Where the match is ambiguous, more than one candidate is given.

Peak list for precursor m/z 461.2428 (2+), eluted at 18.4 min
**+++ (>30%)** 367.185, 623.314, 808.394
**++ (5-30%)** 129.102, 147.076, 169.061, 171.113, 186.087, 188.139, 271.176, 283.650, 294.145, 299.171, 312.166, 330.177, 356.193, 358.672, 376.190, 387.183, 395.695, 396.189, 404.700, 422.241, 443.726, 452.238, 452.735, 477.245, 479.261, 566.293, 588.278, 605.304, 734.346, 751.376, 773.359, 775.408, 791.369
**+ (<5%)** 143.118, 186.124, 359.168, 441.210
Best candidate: LGQGSGKFQ
Reliability: very strong
Elemental formula: C40H64N12O13 | Calculated monoisotopic mass: 920.4716 Da | Intensity explained: 86% | Backbone bonds with an ion: 8 of 8 | Measured neutral mass: 920.471 Da | Order taken from the database: none
Peaks accounted for:
y(1) +Q	147.08
y(2) +F	294.15
y(3) +K	422.24
y(4) +G	479.26
y(5) +S	566.29
y(5)(2+)	283.65
y(6) +G	623.31
y(7) +Q	751.38
y(7)(2+)	376.19
y(8) +G	808.39
y(8)(2+)	404.70
b(2) +LG	171.11
b(3) +Q	299.17
b(4) +G	356.19
b(8)	775.41
y(6)-H2O	605.30
y(7)-NH3	734.35
y(7)-H2O(2+)	367.19
y(8)-NH3	791.37
y(8)-H2O(2+)	395.70
y(8)-NH3(2+)	396.19
a(2)	143.12
a(3)	271.18
prec-H2O(2+)	452.24
internal GQ	186.09
internal GK	186.12
internal GSGK	330.18
prec-H2O(2+) iso1	452.74

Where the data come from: The spectra were recorded with HCD fragmentation. The peptides are synthetic standards.